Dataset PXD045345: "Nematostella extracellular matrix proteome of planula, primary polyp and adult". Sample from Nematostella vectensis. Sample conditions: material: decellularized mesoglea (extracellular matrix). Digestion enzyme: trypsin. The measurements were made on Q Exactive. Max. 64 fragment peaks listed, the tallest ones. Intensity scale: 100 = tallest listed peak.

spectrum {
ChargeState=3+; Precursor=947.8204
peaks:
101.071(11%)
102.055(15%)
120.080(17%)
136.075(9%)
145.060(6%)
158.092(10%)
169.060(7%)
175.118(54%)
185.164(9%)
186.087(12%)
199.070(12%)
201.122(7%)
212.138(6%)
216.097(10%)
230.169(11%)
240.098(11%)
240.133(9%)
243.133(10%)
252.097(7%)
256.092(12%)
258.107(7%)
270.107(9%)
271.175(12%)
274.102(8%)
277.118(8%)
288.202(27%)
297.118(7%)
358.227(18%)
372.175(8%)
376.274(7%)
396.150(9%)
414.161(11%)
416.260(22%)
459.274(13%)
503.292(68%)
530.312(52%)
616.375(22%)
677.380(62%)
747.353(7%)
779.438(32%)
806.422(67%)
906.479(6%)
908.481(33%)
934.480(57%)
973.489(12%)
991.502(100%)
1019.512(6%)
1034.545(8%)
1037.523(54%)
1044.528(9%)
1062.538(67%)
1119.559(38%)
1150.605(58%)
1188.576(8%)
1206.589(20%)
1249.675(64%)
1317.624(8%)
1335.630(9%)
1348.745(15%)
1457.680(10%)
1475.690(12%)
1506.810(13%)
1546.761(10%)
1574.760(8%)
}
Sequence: [+229.1629]-QTAFEQGAGSEGTVVLEEYLSQLR
Probability: 99%
Alternative assignments: none
Mods: a TMT 6/10/11-plex tag on the N-terminus
Monoisotopic mass: 2840.4395 Da
Share of listed intensity explained: 91%
Bond coverage: 22 of 23
From protein: Septin-type G domain-containing protein (NEMVEDRAFT_v1g240575, A7RTI7)
Organism: Nematostella vectensis
Measured neutral mass: 2840.439 Da
Order not fixed by the main ion series: G12-T13
Peak labels:
m/z 175.118: y1+ +R
m/z 288.202: y2+ +L
m/z 416.260: y3+ +Q
m/z 503.292: y4+ +S
m/z 616.375: y5+ +L
m/z 779.438: y6+ +Y
m/z 908.481: y7+ +E
m/z 1037.523: y8+ +E
m/z 1150.605: y9+ +L
m/z 1249.675: y10+ +V
m/z 1348.745: y11+ +V
m/z 1506.810: y13+ +GT
m/z 358.227: b1+ +[+229.1629]-Q
m/z 459.274: b2+ +T
m/z 530.312: b3+ +A
m/z 677.380: b4+ +F
m/z 806.422: b5+ +E
m/z 934.480: b6+ +Q
m/z 991.502: b7+ +G
m/z 1062.538: b8+ +A
m/z 1119.559: b9+ +G
m/z 1206.589: b10+ +S
m/z 1335.630: b11+ +E
m/z 158.092: y1-NH3+
m/z 271.175: y2-NH3+
m/z 1019.512: y8-H2O+
m/z 973.489: b7-H2O+
m/z 1044.528: b8-H2O+
m/z 1188.576: b10-H2O+
m/z 1317.624: b11-H2O+
m/z 1475.690: b13-H2O+
m/z 1574.760: b14-H2O+
m/z 906.479: a6+
m/z 1034.545: a8+
m/z 145.060: int(GS)
m/z 186.087: int(QG)
m/z 201.122: int(TV)
m/z 216.097: int(SQ)
m/z 240.098: int(EQ-H2O)
m/z 243.133: int(LE)
m/z 256.092: int(GSE-H2O)
m/z 258.107: int(EQ)
m/z 274.102: int(GSE)
m/z 277.118: int(FE)
m/z 372.175: int(LEE)
m/z 101.071: immonium Q
m/z 102.055: immonium E
m/z 120.080: immonium F
m/z 136.075: immonium Y
m/z 230.169: tag ion